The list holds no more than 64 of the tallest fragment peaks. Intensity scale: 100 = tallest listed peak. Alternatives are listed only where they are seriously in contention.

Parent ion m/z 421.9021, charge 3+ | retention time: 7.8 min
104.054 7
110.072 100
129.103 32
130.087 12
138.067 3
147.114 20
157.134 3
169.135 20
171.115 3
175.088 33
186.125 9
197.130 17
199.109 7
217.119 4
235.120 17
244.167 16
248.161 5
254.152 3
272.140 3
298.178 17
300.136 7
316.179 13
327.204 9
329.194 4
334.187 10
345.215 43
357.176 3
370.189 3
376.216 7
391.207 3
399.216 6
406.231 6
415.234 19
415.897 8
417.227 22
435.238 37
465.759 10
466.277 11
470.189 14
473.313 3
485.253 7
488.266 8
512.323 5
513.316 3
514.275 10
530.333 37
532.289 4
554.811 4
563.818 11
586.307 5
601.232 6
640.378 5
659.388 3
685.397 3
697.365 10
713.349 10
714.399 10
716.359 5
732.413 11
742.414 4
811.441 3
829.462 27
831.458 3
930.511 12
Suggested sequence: HPVTPW(ox)GKPTK
Match confidence: 0.90
Runners-up: none
Modifications: oxidation on W6; Molecular formula: C59H90N16O15; Calculated mass: 1262.6772 Da; Error: +5.8 ppm; Intensity explained: 76%; Bond coverage: 10 of 10; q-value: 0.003; Precursor neutral mass: 1262.684 Da
Fragment annotation: 110.072 [immonium H], 129.103 [y1-18], 130.087 [y1-17], 147.114 [y1], 169.135 [int. PV-28], 171.115 [int. TP-28], 186.125 [int. GK], 197.130 [int. PV], 199.109 [int. TP], 235.120 [b2], 248.161 [y2], 272.140 [int. PW(ox)-28], 298.178 [int. PVT], 300.136 [int. PW(ox)], 316.179 [b3-18], 327.204 [y3-18], 334.187 [b3], 345.215 [y3], 376.216 [y10(3+)], 406.231 [y7-18(2+)], 415.234 [y7(2+)], 415.897 [prec-18(3+)], 417.227 [b4-18], 435.238 [b4], 465.759 [y8(2+)], 473.313 [y4], 485.253 [int. PW(ox)GK], 512.323 [y5-18], 530.333 [y5], 532.289 [b5], 554.811 [y10-18(2+)], 563.818 [y10(2+)], 714.399 [y6-18], 716.359 [b6-18], 732.413 [y6], 829.462 [y7], 930.511 [y8]

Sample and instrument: Digestion protease: trypsin. Acquired on Orbitrap Exploris 480 with HCD.